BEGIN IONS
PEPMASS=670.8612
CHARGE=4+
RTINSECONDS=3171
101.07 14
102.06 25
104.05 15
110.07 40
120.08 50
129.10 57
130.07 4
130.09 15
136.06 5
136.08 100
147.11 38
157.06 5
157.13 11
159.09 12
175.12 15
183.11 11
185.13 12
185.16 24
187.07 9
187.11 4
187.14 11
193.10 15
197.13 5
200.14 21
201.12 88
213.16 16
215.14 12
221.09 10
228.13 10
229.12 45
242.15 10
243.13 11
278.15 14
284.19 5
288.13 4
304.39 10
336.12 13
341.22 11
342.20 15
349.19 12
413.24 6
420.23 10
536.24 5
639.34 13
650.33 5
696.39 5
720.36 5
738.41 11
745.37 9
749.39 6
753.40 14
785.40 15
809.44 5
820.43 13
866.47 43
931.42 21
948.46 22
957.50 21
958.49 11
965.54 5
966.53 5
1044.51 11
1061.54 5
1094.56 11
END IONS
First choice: DLLAKDEYLEVLALHHAVMVAAMK (99%)
Formula: C121H198N30O34S2; Calculated monoisotopic mass: 2679.4128 Da; Share of listed intensity explained: 68%; Bonds covered: 16 of 23; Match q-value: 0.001; Protein match: Uncharacterized protein (PCOR1329_LOCUS22864, A0ABN9RUR7); Location: 41-64; Residues whose order the peaks leave open: D1-L2, K5-E7, E10-V11, L12-L14, M19-V20
Peak assignments:
147.11,y(1)
278.15,y(2)
349.19,y(3)
420.23,y(4)
650.33,y(6)
820.43,y(8)
957.50,y(9)
1094.56,y(10)
696.39,y(13)^2+
229.12,b(2)
342.20,b(3)
413.24,b(4)
785.40,b(7)
948.46,b(8)
1061.54,b(9)
966.53,b(17)^2+
129.10,y(1)-18
130.09,y(1)-17
639.34,b(6)-17
1044.51,b(9)-17
201.12,a(2)
157.13,int LA-28
185.13,int LA
185.16,int VL-28
200.14,int AK
213.16,int VL
215.14,int LE-28
242.15,int VAA
243.13,int LE
284.19,int VLA
536.24,int KDEY
102.06,imm E
104.05,imm M
110.07,imm H
136.08,imm Y

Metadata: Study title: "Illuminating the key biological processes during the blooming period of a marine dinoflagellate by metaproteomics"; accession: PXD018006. The sample was sourced from Prorocentrum donghaiense. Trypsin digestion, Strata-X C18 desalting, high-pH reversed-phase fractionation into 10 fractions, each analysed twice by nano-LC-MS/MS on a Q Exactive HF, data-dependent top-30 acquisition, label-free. Sample conditions: material: cells (field phytoplankton); setting: coastal sea, dinoflagellate bloom area; extract: tryptic peptides, high-pH reversed-phase fraction. Proteins were cut into peptides with trypsin. The measurements used Q Exactive HF as the mass spectrometer and HCD for fragmentation.